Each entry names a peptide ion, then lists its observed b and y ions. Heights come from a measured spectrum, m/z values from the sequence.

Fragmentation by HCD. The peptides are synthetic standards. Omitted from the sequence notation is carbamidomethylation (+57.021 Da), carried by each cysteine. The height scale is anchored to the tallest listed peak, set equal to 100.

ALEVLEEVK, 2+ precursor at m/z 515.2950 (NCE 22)
147.113	10	y1
185.128	61	b2
246.181	4	y2
309.179	2	y5^2
314.171	22	b3
375.224	6	y3
413.239	9	b4
423.234	6	y7^2
479.776	8	y8^2
504.266	18	y4
526.324	5	b5
617.350	29	y5
655.366	2	b6
716.419	41	y6
784.409	2	b7
845.461	100	y7
883.477	2	b8

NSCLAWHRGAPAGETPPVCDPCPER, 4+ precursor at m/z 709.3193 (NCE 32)
175.119	7	y1
329.652	17	y5^2
362.113	3	b3
401.214	13	y3
546.234	3	b5
561.245	7	y4
565.242	6	y9^2
577.270	7	b10^2
613.768	44	y10^2
658.298	100	y5
661.315	8	b12^2
689.825	9	b13^2
754.347	42	b14^2
773.325	12	y6
804.870	67	b15^2
844.372	3	b23^3
853.397	3	b16^2
869.372	2	b7
933.355	33	y7
951.457	7	b18^2
1032.424	8	y8
1088.986	2	b20^2
1129.476	22	y9
1153.532	12	b10
1608.734	2	b15

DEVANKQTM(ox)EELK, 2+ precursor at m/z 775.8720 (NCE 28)
147.113	37	y1
245.077	100	b2
260.197	60	y2
344.145	73	b3
389.239	14	y3
415.182	33	b4
511.763	6	y8^2
518.282	13	y4
529.225	9	b5
568.784	32	y9^2
581.756	10	b10^2
604.303	66	y10^2
646.277	13	b11^2
653.837	97	y11^2
657.320	8	b6
665.317	14	y5
718.359	52	y12^2
766.365	31	y6
785.379	20	b7
886.427	8	b8
894.424	53	y7
1022.519	28	y8
1033.462	4	b9
1136.562	31	y9
1162.505	6	b10
1207.599	28	y10
1291.547	17	b11
1306.667	2	y11
1404.631	9	b12

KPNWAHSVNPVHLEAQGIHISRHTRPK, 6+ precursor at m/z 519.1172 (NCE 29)
147.113	4	y1
226.155	2	b2
244.166	1	y2
319.690	1	y5^2
367.690	10	b6^2
377.888	15	y9^3
411.206	5	b7^2
434.590	2	y11^3
441.257	4	y7^2
456.570	7	b12^3
460.741	3	b8^2
497.799	18	y8^2
500.955	7	y13^3
517.762	55	b9^2
526.277	2	b4
537.279	3	b14^3
543.969	6	y14^3
560.958	4	b15^3
566.328	27	y9^2
581.664	14	y15^3
597.314	100	b5
603.645	2	b16^3
615.823	7	b11^2
622.652	7	b17^3
622.870	1	y10^2
627.350	53	y16^3
651.381	10	y11^2
660.373	1	y17^3
684.352	3	b12^2
692.724	9	y18^3
715.410	4	y12^2
730.738	9	y19^3
734.373	2	b6
750.929	13	y13^2
792.772	3	y21^3
815.450	12	y14^2
871.992	5	y15^2
933.474	3	b17^2
940.522	2	y16^2

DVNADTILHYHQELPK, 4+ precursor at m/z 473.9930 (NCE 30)
147.113	56	y1
215.103	48	b2
244.166	92	y2
329.146	8	b3
357.250	8	y3
376.208	6	y6^2
457.740	17	y7^2
460.254	17	y11^3
526.270	71	y8^2
582.812	100	y9^2
614.351	21	y5
639.354	25	y10^2
689.878	64	y11^2
747.391	76	y12^2
751.410	23	y6
782.910	25	y13^2
914.473	33	y7
1051.532	15	y8
1164.616	6	y9

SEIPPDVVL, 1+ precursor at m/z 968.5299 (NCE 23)
427.219	3	b4
639.371	100	y6
738.367	23	b7
752.455	10	y7
837.435	21	b8

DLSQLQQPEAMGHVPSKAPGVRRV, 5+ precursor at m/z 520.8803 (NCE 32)
118.086	1	y1
229.118	25	b2
274.187	1	y2
316.150	4	b3
342.219	2	y6^2
356.221	11	y10^3
377.738	2	y7^2
389.244	1	y11^3
434.930	3	y12^3
441.785	2	y8^2
444.209	10	b4
453.937	7	y13^3
485.301	5	y9^2
497.617	8	y14^3
521.296	34	y15^3
533.828	100	y10^2
557.293	12	b5
564.310	17	y16^3
583.362	18	y11^2
596.661	93	y17^3
639.348	1	y18^3
651.891	8	y12^2
680.402	25	y13^2
682.034	1	y19^3
683.431	2	y6
685.352	3	b6
719.729	1	y20^3
745.922	10	y14^2
754.468	1	y7
781.441	15	y15^2
813.410	1	b7
845.962	7	y16^2
894.489	10	y17^2
958.518	1	y18^2
1066.648	2	y10

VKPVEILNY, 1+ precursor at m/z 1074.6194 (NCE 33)
228.171	25	b2
296.124	31	y2
325.223	25	b3
409.208	14	y3
424.292	8	b4
522.292	7	y4
553.334	36	b5
666.419	97	b6
779.503	71	b7
847.456	100	y7
893.545	34	b8
975.551	22	y8